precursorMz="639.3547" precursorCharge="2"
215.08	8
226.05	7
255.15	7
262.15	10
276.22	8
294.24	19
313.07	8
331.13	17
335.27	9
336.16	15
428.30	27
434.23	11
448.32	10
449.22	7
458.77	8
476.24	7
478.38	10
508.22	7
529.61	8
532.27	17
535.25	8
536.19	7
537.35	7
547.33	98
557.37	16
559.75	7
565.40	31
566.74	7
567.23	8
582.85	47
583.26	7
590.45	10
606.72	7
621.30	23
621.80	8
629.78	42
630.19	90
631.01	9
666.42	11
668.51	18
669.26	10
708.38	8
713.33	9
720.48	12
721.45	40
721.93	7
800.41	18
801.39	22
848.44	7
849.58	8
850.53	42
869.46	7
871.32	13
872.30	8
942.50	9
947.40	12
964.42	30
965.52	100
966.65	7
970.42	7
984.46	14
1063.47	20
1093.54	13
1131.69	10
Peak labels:
- y2 +FK, 294.24
- y4 +AI, 478.38
- y5 +S, 565.40
- y7 +GV, 721.45
- y8 +E, 850.53
- y9 +D, 965.52
- y10 +K, 1093.54
- y10++, 547.33
- y11++ +A, 582.85
- b4, 428.30
- b5 +E, 557.37
- b7 +GV, 713.33
- b8 +S, 800.41
- b10 +AI, 984.46
- b11 +F, 1131.69
- y2-H2O, 276.22
- precursor-H2O++, 630.19
Putative peptide: IAKDEGVSAIFK
Match probability: 0.99
Modifications: none
Matched intensity: 53%
Bond coverage: 9 of 11
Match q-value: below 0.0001
Protein: ADP/ATP translocase (AB1Y20_013165, A0AB34IJT9)
Protein's organism: Prymnesium parvum
Observed mass: 1276.695 Da

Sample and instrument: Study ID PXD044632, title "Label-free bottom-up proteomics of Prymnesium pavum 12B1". Sample: Prymnesium parvum. Conditions of this sample: strain: 12B1; material: lyophilized cell pellet; extract: tryptic peptides (urea/SDS lysate). The proteins were cleaved with trypsin. The spectra come from Orbitrap Fusion, and fragmentation was by CID. Fragment m/z values are accurate only to about 0.5.